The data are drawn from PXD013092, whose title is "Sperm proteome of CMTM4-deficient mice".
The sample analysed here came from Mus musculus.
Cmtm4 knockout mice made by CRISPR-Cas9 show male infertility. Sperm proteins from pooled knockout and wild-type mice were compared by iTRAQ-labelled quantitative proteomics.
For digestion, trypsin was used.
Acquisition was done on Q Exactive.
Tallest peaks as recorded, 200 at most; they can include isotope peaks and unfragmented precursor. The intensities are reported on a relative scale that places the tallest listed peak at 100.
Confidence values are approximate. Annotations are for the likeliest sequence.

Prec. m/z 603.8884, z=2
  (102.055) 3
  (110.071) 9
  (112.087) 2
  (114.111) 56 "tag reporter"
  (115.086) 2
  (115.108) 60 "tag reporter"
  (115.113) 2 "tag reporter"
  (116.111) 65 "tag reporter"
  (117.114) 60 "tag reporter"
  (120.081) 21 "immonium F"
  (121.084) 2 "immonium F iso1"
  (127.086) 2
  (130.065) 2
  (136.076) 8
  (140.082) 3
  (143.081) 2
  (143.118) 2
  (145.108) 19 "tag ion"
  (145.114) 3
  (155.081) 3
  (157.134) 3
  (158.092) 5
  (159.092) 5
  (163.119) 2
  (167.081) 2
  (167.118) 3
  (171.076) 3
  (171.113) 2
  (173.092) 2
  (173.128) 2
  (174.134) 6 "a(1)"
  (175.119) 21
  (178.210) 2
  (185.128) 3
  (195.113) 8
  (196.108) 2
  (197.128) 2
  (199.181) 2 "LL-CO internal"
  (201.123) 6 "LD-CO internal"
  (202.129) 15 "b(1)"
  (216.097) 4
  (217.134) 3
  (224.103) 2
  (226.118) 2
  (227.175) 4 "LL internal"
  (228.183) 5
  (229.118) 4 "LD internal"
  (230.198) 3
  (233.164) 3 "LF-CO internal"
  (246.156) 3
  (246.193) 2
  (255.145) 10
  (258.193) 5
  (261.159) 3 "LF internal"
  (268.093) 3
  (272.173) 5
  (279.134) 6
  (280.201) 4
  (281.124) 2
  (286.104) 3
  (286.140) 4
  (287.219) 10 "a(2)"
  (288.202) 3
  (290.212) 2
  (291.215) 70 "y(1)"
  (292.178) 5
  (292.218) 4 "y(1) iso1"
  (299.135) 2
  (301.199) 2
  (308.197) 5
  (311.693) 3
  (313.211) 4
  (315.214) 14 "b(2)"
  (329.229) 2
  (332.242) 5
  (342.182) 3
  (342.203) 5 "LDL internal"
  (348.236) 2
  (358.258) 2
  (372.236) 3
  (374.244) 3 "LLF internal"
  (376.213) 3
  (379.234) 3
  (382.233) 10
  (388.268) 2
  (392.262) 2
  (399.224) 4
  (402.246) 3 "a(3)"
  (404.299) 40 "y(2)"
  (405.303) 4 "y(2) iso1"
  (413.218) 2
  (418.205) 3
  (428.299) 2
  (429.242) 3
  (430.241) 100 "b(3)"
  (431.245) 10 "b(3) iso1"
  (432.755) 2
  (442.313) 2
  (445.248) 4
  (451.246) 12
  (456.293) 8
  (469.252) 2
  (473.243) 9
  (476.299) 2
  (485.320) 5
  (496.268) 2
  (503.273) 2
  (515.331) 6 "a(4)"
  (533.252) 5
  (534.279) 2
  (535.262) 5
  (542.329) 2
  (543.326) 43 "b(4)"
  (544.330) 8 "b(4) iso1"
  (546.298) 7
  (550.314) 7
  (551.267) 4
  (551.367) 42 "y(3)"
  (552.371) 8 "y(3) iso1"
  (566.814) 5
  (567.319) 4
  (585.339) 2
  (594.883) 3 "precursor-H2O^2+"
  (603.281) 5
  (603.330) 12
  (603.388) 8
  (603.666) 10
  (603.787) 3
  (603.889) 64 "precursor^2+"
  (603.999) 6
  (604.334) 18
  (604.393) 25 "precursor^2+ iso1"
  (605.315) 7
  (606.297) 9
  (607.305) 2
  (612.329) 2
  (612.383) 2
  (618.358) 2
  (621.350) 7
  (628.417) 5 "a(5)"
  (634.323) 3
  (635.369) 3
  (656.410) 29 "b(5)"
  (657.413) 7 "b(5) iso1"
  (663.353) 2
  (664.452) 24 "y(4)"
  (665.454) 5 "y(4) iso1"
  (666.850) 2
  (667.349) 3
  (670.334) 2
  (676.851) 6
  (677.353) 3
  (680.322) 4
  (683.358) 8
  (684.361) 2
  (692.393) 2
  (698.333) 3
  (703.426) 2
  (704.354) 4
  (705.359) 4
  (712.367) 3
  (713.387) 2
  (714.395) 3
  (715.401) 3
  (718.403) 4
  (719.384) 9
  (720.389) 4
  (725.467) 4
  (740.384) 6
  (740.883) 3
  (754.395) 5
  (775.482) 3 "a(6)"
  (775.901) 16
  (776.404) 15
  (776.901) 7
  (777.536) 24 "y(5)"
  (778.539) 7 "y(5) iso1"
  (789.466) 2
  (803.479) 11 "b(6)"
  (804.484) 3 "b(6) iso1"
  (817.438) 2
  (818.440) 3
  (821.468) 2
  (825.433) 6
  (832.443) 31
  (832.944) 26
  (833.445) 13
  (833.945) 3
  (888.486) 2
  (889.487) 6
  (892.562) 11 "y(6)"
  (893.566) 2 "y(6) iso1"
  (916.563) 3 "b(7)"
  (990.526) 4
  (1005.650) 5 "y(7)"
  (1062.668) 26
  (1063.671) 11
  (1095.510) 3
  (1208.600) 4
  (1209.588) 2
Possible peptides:
#1 (itraq4)-GLDLLFLK(itraq4) 0.99
Chemical formula: C53[13C]6H99N11[15N]2O13; Calculated mass: 1205.7627 Da; Explained intensity: 56%; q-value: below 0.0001; Order taken from the database: none